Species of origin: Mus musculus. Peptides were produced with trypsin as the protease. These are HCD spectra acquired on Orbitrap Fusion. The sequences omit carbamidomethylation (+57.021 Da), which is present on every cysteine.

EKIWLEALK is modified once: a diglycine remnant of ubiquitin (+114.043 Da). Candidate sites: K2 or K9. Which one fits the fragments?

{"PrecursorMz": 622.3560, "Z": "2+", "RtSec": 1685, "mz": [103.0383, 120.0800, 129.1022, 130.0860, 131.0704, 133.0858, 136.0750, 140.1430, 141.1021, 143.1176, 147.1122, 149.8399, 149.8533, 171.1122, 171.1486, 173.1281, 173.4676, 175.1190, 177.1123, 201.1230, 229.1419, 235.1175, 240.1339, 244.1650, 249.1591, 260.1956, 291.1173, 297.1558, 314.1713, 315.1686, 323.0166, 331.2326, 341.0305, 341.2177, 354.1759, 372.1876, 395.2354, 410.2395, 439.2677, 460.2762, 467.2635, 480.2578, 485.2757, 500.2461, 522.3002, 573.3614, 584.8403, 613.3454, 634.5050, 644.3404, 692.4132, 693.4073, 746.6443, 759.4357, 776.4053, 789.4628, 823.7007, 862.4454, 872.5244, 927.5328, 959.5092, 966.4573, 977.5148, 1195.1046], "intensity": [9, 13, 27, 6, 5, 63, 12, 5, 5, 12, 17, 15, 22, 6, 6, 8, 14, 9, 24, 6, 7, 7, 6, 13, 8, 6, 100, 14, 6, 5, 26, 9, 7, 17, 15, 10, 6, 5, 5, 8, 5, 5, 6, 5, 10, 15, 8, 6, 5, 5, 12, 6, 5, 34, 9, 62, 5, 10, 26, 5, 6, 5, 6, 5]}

Checked against y_1 at 147.1122, y_6 at 759.4357 and y_7 at 872.5244: K2 fits, no fit for K9. K2 is the site: EK[GG]IWLEALK.

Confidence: confident, 99%
Marked peaks: {"129.10": "y_1-18", "130.09": "y_1-17", "147.11": "y_1", "260.20": "y_2", "331.23": "y_3", "354.18": "b_2-18", "372.19": "b_2", "460.28": "y_4", "467.26": "b_3-18", "485.28": "b_3", "573.36": "y_5", "613.35": "precursor-18^2+", "759.44": "y_6", "872.52": "y_7"}